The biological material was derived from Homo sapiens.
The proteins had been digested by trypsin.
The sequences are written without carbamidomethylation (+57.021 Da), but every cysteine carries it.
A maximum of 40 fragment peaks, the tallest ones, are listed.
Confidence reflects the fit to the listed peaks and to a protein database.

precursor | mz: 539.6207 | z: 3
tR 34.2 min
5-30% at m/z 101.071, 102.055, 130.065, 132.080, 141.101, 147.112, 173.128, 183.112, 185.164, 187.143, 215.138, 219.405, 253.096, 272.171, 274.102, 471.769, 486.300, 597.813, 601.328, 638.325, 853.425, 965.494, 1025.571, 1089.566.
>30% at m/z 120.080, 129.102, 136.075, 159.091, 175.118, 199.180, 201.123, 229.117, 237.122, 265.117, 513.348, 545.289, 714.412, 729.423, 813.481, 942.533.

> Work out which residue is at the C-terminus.
Arginine (R)

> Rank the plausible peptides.
IDIWM(ox)GGVSEPLKR
Confidence: 99%

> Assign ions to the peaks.
159.091 Imm-W; 942.533 y9; 513.348 y4; 729.423 y6; 175.118 y1; 229.117 b2; 201.123 a2; 545.289 y10++; 638.325 y11++; 1089.566 y10; 1025.571 y10-CH4SO; 471.769 y9++; 102.055 Imm-E

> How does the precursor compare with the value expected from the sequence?
By calculation the m/z is 539.6203, which means an error of +0.7 ppm.

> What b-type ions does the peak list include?
b2.